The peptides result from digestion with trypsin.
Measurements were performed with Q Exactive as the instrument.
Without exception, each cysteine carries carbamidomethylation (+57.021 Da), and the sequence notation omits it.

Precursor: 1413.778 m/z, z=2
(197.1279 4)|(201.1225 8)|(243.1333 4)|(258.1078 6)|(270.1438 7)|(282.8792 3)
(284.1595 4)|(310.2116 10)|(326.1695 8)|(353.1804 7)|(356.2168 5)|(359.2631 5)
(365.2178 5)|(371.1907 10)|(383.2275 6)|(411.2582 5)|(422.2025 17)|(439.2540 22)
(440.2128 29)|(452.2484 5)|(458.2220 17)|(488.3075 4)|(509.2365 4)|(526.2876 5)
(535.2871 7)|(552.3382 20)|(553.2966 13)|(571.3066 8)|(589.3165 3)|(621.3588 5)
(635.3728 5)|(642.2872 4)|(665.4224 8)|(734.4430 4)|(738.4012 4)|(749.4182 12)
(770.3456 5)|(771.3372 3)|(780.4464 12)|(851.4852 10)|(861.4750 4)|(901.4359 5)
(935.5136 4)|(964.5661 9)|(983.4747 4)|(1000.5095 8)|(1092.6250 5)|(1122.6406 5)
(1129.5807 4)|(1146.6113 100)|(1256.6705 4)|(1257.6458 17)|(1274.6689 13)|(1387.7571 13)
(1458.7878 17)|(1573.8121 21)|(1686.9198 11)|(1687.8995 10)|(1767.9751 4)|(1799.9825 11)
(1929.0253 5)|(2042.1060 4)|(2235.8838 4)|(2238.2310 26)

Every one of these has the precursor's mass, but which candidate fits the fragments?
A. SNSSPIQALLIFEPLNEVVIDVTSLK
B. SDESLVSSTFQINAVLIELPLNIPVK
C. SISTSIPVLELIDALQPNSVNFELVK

SISTSIPVLELIDALQPNSVNFELVK, choice C. Per candidate, the matched b and y ions number 0 for A, 0 for B and 16 for C.

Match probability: 0.99
Fragment ions: 197.1279 (PV internal), 201.1225 (b2), 243.1333 (LE internal), 270.1438 (b3-H2O), 310.2116 (IPV internal), 356.2168 (LEL internal), 359.2631 (y3), 371.1907 (b4-H2O), 439.2540 (PVLE internal), 458.2220 (b5-H2O), 488.3075 (y4), 552.3382 (PVLEL internal), 571.3066 (b6-H2O), 589.3165 (b6), 635.3728 (y5), 665.4224 (PVLELI internal), 749.4182 (y6), 935.5136 (y8), 1122.6406 (b11-H2O), 1129.5807 (y10-NH3), 1146.6113 (y10), 1257.6458 (y11-NH3), 1274.6689 (y11), 1387.7571 (y12), 1458.7878 (y13), 1573.8121 (y14), 1799.9825 (y16), 1929.0253 (y17), 2042.1060 (y18), 2238.2310 (y20)